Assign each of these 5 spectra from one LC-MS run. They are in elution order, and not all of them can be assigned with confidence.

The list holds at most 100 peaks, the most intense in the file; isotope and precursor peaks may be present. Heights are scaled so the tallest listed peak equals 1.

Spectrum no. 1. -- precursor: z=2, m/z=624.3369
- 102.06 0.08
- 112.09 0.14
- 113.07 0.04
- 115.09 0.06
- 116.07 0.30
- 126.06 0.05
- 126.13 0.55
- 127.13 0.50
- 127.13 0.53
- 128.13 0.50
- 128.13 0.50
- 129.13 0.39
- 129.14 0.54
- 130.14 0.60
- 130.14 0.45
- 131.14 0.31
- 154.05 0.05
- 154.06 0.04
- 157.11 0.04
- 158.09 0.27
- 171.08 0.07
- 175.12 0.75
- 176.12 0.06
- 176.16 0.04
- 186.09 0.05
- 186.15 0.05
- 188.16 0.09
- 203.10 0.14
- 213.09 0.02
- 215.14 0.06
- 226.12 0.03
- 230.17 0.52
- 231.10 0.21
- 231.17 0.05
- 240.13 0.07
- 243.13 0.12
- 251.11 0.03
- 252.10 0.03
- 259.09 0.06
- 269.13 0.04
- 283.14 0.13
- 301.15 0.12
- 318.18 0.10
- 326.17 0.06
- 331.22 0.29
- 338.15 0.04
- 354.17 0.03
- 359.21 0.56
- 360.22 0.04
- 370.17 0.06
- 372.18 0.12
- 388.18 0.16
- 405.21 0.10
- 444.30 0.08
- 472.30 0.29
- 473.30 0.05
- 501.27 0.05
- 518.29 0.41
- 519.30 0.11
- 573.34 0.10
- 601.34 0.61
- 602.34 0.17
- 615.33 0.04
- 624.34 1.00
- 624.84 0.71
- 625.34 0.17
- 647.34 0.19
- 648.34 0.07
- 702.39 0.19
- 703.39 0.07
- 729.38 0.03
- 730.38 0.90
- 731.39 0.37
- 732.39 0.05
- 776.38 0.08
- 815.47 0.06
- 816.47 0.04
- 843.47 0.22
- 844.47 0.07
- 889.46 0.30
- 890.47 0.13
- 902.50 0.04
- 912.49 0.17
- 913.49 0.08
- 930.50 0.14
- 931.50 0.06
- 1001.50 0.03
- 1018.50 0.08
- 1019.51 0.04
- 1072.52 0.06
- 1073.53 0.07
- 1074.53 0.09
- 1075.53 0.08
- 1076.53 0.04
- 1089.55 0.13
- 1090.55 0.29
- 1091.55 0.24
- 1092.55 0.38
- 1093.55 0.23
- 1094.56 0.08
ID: [+229.1629]-ELEEISE[+14.0157]R
Assignment confidence: 0.45
Other contenders: [+229.1629]-ELEELSE[+14.0157]R, 0.45
Mass alone cannot separate the I and L versions.
Peak assignments, taking the likeliest candidate: 102.06 imm. E, 112.09 imm. R-NH3, 126.13 tag reporter, 127.13 tag reporter, 127.13 tag reporter, 128.13 tag reporter, 128.13 tag reporter, 129.13 tag reporter, 129.14 tag reporter, 130.14 tag reporter, 130.14 tag reporter, 131.14 tag reporter, 157.11 y1-H2O, 158.09 y1-NH3, 175.12 y1, 176.12 y1 isotope, 203.10 SE[+14.0157]-CO internal, 213.09 SE[+14.0157]-H2O internal, 215.14 LE-CO internal, 230.17 intact tag, 231.10 SE[+14.0157] internal, 231.17 intact tag isotope, 243.13 LE internal, 259.09 EE internal, 301.15 y2-NH3, 318.18 y2, 331.22 a1, 354.17 LEE-H2O internal, 359.21 b1, 360.22 b1 isotope, 372.18 LEE internal, 388.18 y3-NH3, 405.21 y3, 444.30 a2, 472.30 b2, 473.30 b2 isotope, 501.27 y4-NH3, 518.29 y4, 519.30 y4 isotope, 573.34 a3, 601.34 b3, 602.34 b3 isotope, 615.33 p-H2O²⁺, 624.34 p²⁺, 624.84 p²⁺ isotope, 625.34 p²⁺ 2nd isotope, 647.34 y5, 648.34 y5 isotope, 702.39 a4, 703.39 a4 isotope, 730.38 b4, 731.39 b4 isotope, 732.39 b4 2nd isotope, 776.38 y6, 815.47 a5, 816.47 a5 isotope, 843.47 b5, 844.47 b5 isotope, 889.46 y7, 890.47 y7 isotope, 902.50 a6, 912.49 b6-H2O, 913.49 b6-H2O isotope, 930.50 b6, 931.50 b6 isotope

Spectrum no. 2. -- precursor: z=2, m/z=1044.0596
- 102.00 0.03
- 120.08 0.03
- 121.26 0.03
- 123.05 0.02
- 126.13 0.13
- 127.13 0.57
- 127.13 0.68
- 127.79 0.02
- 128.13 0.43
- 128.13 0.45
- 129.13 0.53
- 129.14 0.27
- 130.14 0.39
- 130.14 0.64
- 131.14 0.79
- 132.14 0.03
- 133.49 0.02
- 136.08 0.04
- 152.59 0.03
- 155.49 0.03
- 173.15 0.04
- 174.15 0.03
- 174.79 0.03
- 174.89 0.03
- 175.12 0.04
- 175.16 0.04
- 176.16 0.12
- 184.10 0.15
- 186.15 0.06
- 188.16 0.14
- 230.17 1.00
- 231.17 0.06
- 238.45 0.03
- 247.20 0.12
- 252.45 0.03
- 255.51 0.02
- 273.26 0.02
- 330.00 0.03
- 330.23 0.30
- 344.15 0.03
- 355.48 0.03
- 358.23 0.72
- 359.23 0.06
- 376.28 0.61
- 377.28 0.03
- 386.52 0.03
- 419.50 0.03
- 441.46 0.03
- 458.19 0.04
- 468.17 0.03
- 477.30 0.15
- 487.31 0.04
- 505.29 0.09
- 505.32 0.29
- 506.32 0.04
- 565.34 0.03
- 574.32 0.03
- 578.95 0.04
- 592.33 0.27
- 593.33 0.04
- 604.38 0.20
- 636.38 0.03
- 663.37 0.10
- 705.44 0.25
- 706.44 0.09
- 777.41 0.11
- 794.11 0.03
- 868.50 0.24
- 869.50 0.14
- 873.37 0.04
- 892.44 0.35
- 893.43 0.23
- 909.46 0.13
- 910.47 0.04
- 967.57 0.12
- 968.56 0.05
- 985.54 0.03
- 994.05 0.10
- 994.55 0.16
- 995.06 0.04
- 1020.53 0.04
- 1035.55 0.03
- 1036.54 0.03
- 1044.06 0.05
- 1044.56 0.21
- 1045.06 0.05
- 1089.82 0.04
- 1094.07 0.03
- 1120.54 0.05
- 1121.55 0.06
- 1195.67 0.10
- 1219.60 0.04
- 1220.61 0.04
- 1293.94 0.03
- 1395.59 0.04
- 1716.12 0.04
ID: [+229.1629]-QFSANDK[+100.0160]VYTVEK[+229.1629]
Assignment confidence: 0.90
Peak assignments: 120.08 imm. F, 126.13 tag reporter, 127.13 tag reporter, 127.13 tag reporter, 128.13 tag reporter, 128.13 tag reporter, 129.13 tag reporter, 129.14 tag reporter, 130.14 tag reporter, 130.14 tag reporter, 131.14 tag reporter, 132.14 tag reporter isotope, 136.08 imm. Y, 230.17 intact tag, 231.17 intact tag isotope, 330.23 a1, 344.15 DK[+100.0160] internal, 358.23 b1, 359.23 b1 isotope, 376.28 y1, 377.28 y1 isotope, 458.19 NDK[+100.0160] internal, 477.30 a2, 487.31 y2-H2O, 505.29 b2, 505.32 y2, 506.32 y2 isotope, 574.32 b3-H2O, 592.33 b3, 593.33 b3 isotope, 604.38 y3, 663.37 b4, 705.44 y4, 706.44 y4 isotope, 777.41 b5, 868.50 y5, 869.50 y5 isotope, 892.44 b6, 893.43 b6 isotope, 967.57 y6, 968.56 y6 isotope, 1035.55 p-NH3²⁺, 1044.06 p²⁺, 1120.54 b7, 1121.55 b7 isotope, 1195.67 y7, 1219.60 b8, 1220.61 b8 isotope

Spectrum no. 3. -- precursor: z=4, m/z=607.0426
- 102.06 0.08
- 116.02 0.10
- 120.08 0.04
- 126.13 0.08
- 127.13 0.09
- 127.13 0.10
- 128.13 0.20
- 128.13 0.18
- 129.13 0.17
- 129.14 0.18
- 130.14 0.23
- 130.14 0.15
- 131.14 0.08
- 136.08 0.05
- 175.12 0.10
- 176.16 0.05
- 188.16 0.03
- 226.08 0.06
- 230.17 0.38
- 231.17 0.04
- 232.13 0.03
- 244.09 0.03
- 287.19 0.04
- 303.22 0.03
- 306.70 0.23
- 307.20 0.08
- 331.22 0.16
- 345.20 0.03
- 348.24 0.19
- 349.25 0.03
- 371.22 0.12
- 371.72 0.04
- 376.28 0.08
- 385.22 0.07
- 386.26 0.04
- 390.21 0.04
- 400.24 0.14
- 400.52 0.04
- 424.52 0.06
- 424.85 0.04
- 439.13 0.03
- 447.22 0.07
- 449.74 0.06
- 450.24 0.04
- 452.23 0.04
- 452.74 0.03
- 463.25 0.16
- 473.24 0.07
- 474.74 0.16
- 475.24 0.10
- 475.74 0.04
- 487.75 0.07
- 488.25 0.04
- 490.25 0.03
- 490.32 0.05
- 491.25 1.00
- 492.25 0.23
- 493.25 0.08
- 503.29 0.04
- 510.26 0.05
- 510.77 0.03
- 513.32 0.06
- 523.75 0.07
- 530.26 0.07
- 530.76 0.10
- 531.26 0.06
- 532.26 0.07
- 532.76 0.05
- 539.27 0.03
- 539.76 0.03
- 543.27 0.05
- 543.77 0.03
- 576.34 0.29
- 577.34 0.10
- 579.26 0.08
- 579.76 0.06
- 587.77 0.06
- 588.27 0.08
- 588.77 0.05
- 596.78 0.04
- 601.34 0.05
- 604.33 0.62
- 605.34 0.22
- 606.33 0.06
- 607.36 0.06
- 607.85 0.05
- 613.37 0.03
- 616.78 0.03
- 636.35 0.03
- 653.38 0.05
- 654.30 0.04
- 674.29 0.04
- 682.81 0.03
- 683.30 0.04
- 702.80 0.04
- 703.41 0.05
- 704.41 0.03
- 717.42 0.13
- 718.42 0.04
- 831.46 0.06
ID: [+229.1629]-TC[+57.0215]LLNETGDEPFQYK[+229.1629]N with a calcium ion in place of two protons (+37.947 Da) (unlocalised)
Assignment confidence: 0.90
Peak assignments: 102.06 imm. E, 120.08 imm. F, 126.13 tag reporter, 127.13 tag reporter, 127.13 tag reporter, 128.13 tag reporter, 128.13 tag reporter, 129.13 tag reporter, 129.14 tag reporter, 130.14 tag reporter, 130.14 tag reporter, 131.14 tag reporter, 136.08 imm. Y, 226.08 NE-H2O internal, 230.17 intact tag, 231.17 intact tag isotope, 244.09 NE internal, 303.22 a1, 331.22 b1, 463.25 a2, 473.24 b2-H2O, 490.32 y2, 491.25 b2, 492.25 b2 isotope, 576.34 a3, 577.34 a3 isotope, 587.77 y7-H2O²⁺, 588.27 y7-NH3²⁺, 588.77 y7-NH3²⁺ isotope, 596.78 y7²⁺, 604.33 b3, 605.34 b3 isotope, 606.33 b3 2nd isotope, 636.35 y3-NH3, 653.38 y3, 654.30 y8²⁺, 674.29 y9-NH3²⁺, 682.81 y9²⁺, 683.30 y9²⁺ isotope, 717.42 b4, 718.42 b4 isotope, 831.46 b5

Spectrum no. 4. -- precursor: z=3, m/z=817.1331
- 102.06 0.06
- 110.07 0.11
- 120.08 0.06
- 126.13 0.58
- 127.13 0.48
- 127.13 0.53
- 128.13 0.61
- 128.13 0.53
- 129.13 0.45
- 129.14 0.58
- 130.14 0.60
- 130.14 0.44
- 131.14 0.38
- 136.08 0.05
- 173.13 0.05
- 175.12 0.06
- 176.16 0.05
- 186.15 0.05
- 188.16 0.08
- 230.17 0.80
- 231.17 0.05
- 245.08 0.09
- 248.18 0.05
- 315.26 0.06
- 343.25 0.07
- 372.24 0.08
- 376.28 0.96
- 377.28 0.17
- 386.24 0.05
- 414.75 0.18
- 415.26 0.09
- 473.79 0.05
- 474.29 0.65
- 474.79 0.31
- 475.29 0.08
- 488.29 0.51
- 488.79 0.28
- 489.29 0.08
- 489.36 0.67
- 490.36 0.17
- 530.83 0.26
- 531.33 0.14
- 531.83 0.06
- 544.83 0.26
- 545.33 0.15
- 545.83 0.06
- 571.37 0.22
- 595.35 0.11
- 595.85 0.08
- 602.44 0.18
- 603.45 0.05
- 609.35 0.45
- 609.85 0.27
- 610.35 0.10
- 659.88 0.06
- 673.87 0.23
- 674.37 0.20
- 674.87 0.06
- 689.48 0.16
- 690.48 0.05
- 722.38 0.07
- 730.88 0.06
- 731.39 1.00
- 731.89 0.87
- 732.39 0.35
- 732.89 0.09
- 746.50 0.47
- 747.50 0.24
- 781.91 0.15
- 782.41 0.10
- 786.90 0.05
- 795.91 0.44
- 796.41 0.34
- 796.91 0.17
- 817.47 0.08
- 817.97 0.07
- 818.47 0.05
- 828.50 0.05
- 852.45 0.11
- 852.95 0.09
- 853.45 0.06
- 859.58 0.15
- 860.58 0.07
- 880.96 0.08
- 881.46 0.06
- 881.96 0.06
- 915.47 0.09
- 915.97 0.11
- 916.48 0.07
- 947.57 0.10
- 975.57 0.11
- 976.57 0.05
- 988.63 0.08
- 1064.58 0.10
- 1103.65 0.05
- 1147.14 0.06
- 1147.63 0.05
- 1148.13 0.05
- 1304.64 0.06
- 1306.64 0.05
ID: [+229.1629]-D[-18.0106]K[+229.1629]SGFIEEDELGSILK[+229.1629]
Assignment confidence: 0.70
Other contenders: [+229.1629]-DK[+229.1629]S[-18.0106]GFIEEDELGSILK[+229.1629], 0.20
The doubt is over which residue is modified.
Peak assignments, taking the likeliest candidate: 102.06 imm. E, 120.08 imm. F, 126.13 tag reporter, 127.13 tag reporter, 127.13 tag reporter, 128.13 tag reporter, 128.13 tag reporter, 129.13 tag reporter, 129.14 tag reporter, 130.14 tag reporter, 130.14 tag reporter, 131.14 tag reporter, 230.17 intact tag, 231.17 intact tag isotope, 245.08 ED internal, 376.28 y1, 377.28 y1 isotope, 386.24 b3²⁺, 414.75 b4²⁺, 415.26 b4²⁺ isotope, 488.29 b5²⁺, 488.79 b5²⁺ isotope, 489.29 b5²⁺ 2nd isotope, 489.36 y2, 490.36 y2 isotope, 544.83 b6²⁺, 545.33 b6²⁺ isotope, 545.83 b6²⁺ 2nd isotope, 602.44 y3, 603.45 y3 isotope, 609.35 b7²⁺, 609.85 b7²⁺ isotope, 610.35 b7²⁺ 2nd isotope, 673.87 b8²⁺, 674.37 b8²⁺ isotope, 674.87 b8²⁺ 2nd isotope, 689.48 y4, 690.48 y4 isotope, 722.38 b9-H2O²⁺, 731.39 b9²⁺, 731.89 b9²⁺ isotope, 732.39 b9²⁺ 2nd isotope, 732.89 b9²⁺ 3rd isotope, 746.50 y5, 747.50 y5 isotope, 786.90 b10-H2O²⁺, 795.91 b10²⁺, 796.41 b10²⁺ isotope, 796.91 b10²⁺ 2nd isotope, 828.50 b4, 852.45 b11²⁺, 852.95 b11²⁺ isotope, 853.45 b11²⁺ 2nd isotope, 859.58 y6, 860.58 y6 isotope, 880.96 b12²⁺, 881.46 b12²⁺ isotope, 881.96 b12²⁺ 2nd isotope, 915.47 b13-H2O²⁺, 915.97 b13-H2O²⁺ isotope, 916.48 b13-H2O²⁺ 2nd isotope, 947.57 a5, 975.57 b5, 976.57 b5 isotope, 988.63 y7, 1103.65 y8

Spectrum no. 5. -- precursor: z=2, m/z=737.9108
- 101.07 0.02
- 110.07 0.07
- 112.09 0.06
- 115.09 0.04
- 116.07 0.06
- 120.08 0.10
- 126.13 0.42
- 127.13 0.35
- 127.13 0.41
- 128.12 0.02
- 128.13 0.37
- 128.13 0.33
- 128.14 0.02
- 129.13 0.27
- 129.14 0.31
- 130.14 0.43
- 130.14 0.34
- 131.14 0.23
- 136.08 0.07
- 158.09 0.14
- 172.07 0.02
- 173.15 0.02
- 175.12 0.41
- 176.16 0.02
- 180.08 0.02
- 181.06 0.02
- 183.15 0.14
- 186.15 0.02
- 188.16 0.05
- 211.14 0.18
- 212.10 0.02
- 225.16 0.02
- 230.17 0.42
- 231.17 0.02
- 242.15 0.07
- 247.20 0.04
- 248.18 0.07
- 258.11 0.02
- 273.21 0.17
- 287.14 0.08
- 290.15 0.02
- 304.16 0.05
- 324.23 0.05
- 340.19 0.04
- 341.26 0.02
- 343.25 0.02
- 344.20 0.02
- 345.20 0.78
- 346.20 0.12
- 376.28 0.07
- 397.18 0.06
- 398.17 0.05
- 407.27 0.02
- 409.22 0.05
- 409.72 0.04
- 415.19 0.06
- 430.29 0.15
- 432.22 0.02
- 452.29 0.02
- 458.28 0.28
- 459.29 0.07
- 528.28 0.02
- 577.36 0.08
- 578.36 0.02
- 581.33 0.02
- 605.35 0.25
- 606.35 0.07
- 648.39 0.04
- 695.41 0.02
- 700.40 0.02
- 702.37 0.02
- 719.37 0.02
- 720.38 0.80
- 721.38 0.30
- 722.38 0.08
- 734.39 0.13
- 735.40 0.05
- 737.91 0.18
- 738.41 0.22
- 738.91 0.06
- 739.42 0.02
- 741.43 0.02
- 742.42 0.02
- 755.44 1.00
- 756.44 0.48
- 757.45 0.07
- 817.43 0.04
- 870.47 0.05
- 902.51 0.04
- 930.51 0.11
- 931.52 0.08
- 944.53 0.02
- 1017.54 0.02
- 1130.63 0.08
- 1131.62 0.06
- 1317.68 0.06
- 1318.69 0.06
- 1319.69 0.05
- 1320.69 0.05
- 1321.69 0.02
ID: no reliable match

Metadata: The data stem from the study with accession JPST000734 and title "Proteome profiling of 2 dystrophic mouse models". Species of origin: Mus musculus. Experimental condition: strain: C57BL/6 background; material: tibialis anterior muscle; health: mixed: healthy and Duchenne muscular dystrophy models; time: 80 weeks of age; multiplexed genotypes: wild type, mdx, mdx52 (3 mice each); fraction: IEF fraction 30. Proteolytic enzyme: trypsin. The instrument was Q Exactive, and the fragmentation method was HCD.